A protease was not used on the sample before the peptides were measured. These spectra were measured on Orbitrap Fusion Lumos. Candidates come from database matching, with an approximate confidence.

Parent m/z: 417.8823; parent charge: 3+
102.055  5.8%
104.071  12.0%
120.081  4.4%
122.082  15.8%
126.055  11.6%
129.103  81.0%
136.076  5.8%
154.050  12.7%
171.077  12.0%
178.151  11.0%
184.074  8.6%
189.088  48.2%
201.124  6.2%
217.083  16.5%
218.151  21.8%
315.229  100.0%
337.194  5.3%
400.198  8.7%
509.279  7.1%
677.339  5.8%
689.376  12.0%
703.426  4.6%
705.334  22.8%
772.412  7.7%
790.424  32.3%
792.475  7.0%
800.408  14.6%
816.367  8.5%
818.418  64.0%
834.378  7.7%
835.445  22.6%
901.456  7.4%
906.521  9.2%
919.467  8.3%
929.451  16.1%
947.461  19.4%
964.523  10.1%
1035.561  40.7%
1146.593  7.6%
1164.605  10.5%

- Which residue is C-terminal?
  Alanine, A.

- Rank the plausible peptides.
  SEENYRAAIKA - 0.99

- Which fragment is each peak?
  218.151 -> y2 | 792.475 -> y7 | 906.521 -> y8 | 1035.561 -> y9 | 1164.605 -> y10 | 217.083 -> b2 | 201.124 -> y2-NH3 | 509.279 -> y9-H2O++ | 1146.593 -> y10-H2O | 189.088 -> a2 | 102.055 -> imm E | 136.076 -> imm Y

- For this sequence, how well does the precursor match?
  Expected m/z 417.8824; deviation -0.4 ppm.